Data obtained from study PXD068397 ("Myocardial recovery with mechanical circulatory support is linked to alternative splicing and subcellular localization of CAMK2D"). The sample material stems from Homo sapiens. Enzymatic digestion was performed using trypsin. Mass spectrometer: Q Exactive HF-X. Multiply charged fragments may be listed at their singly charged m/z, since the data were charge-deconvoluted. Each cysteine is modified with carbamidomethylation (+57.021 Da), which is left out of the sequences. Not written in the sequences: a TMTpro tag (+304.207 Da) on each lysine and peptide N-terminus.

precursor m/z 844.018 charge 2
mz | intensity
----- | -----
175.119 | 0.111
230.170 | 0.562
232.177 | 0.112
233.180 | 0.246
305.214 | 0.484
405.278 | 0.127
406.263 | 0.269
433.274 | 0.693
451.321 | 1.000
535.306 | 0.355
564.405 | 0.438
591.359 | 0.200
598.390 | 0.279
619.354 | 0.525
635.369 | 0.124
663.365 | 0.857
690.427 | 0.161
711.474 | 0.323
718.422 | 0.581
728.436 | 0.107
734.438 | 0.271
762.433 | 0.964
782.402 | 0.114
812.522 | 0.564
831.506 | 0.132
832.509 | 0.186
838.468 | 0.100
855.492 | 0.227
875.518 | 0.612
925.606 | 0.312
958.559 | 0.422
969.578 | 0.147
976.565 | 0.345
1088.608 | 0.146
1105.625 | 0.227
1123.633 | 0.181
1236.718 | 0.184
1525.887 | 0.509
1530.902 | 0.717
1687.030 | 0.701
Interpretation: TEQVITFLK
Probability correct: 99%
Competing matches: none in contention
Modified residues: only the fixed ones
Intensity explained: 59%
Bonds covered: 8 of 8
Source protein: Serine/threonine-protein phosphatase 6 regulatory subunit 2 (PPP6R2, O75170)
Residues: 136-144
Neutral mass: 1686.021 Da
Order taken from the database: none
Explained peaks: cleaved tag 305.214 | b1 406.263 | y1 451.321 | b2 535.306 | y2 564.405 | a3 635.369 | b3 663.365 | y3 711.474 | a4 734.438 | b4 762.433 | y4 812.522 | b5 875.518 | y5 925.606 | b6-H2O 958.559 | b6 976.565 | b7-H2O 1105.625 | b7 1123.633 | b8 1236.718 | parent 1687.030